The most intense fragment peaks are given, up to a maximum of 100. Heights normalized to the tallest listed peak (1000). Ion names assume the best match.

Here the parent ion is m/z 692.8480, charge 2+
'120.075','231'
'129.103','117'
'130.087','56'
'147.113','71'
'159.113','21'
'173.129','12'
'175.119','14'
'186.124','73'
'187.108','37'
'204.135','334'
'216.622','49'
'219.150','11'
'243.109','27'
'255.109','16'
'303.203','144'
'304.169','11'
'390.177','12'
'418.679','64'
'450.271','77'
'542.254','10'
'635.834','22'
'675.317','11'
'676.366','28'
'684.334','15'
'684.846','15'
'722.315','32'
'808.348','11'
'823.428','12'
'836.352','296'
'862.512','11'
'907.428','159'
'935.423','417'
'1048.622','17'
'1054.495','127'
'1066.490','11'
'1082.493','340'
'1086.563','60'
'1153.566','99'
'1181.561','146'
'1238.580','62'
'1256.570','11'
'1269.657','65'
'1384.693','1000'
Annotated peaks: 1384.69 prec, 935.42 b8, 1082.49 b9, 204.14 y2, 836.35 b7, 907.43 a8, 1181.56 b10, 303.20 y3, 1054.50 a9, 129.10 y1-H2O, 1153.57 a10, 450.27 y4, 186.12 y2-H2O, 147.11 y1, 1269.66 y11, 418.68 b7^2, 1238.58 b11, 130.09 y1-NH3, 187.11 y2-NH3, 722.32 b6, 255.11 b2-NH3, 684.33 prec-NH3^2
Peptide: DRDSTFNVFVGK
Reliability: 0.99
Also possible: -
Molecular formula: C61H93N17O20 | Calculated mass: 1383.6783 Da | Share of listed intensity explained: 86% | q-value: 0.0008 | From protein: Peptidyl-prolyl cis-trans isomerase FKBP9 (FKBP9, O95302) | Protein's organism: Homo sapiens | Residues whose order the peaks leave open: R2-F6

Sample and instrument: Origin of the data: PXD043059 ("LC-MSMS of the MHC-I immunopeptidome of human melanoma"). Taxonomy: Homo sapiens. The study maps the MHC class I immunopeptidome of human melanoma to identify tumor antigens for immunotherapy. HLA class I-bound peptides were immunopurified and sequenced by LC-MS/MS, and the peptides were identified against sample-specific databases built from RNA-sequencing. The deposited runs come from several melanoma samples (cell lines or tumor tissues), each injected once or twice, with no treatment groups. Sample details: extract: MHC class I immunoprecipitated peptides. The analysis was done without digesting the sample with a protease. Spectrometer: orbitrap.